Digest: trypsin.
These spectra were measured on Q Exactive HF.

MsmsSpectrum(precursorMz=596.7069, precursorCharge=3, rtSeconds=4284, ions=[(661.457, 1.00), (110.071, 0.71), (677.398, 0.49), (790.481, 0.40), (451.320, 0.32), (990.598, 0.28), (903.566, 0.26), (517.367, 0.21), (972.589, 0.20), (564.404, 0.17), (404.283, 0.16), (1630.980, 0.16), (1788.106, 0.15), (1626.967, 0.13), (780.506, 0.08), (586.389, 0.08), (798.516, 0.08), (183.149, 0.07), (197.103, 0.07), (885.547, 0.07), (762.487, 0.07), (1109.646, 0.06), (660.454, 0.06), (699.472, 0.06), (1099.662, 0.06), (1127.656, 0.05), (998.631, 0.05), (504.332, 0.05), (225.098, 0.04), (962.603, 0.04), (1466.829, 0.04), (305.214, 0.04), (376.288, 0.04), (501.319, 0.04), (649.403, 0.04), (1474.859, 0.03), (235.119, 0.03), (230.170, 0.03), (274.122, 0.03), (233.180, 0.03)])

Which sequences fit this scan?
(+304.21)-VIC(+57.02)ILSHPIK(+304.21)
Probability correct: 99%
Other possibilities: none close

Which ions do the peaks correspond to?
451.32  y1+
564.40  y2+
661.46  y3+
798.52  y4+
885.55  y5+
998.63  y6+
404.28  b1+
517.37  b2+
677.40  b3+
790.48  b4+
903.57  b5+
990.60  b6+
1127.66  b7+
780.51  y4-H2O+
972.59  b6-H2O+
1109.65  b7-H2O+
376.29  a1+
649.40  a3+
762.49  a4+
962.60  a6+
1099.66  a7+
1788.11  parent+
197.10  int. SH-CO
225.10  int. SH
235.12  int. HP
274.12  int. IC(+57.02)
110.07  H immonium
305.21  cleaved tag